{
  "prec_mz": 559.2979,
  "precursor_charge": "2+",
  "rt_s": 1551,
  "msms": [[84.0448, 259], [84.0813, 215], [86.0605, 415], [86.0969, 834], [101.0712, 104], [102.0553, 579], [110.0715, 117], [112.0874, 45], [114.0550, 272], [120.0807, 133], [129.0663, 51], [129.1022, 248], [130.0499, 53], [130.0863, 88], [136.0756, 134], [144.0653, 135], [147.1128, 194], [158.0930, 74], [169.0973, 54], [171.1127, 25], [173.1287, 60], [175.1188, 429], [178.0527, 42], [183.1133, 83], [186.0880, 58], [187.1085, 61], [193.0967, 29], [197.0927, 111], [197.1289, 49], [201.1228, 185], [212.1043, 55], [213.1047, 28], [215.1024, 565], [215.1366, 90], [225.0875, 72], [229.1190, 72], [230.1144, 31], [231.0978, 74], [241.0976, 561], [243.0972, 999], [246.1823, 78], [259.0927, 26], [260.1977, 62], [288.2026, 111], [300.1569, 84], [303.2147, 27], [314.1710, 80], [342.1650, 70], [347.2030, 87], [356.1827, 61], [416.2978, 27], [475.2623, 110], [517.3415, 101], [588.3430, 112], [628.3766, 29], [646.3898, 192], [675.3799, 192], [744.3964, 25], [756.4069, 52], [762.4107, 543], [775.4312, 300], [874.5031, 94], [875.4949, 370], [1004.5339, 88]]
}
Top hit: (+42.01)-AELSSLQTAR
Reliability: 80%
Other contenders: none
Labelled peaks: imm. E-18 (84.0448), a(1) (86.0605), imm. L/I (86.0969), imm. Q (101.0712), imm. E (102.0553), imm. R-17 (112.0874), b(1) (114.0550), y(1)-17 (158.0930), int(LS-28) (173.1287), y(1) (175.1188), int(LS-18) (183.1133), int(LS) (201.1228), int(QT-18) (212.1043), a(2) (215.1024), b(2)-18 (225.0875), int(QT) (230.1144), b(2) (243.0972), y(3) (347.2030), b(3) (356.1827), y(4) (475.2623), y(5) (588.3430), y(6) (675.3799), y(7)-18 (744.3964), y(7) (762.4107), y(8) (875.4949), y(9) (1004.5339)

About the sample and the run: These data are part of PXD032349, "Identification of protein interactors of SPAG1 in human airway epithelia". Organism of origin: Homo sapiens. Peptides were produced with trypsin as the protease. These are HCD spectra acquired on Q Exactive HF.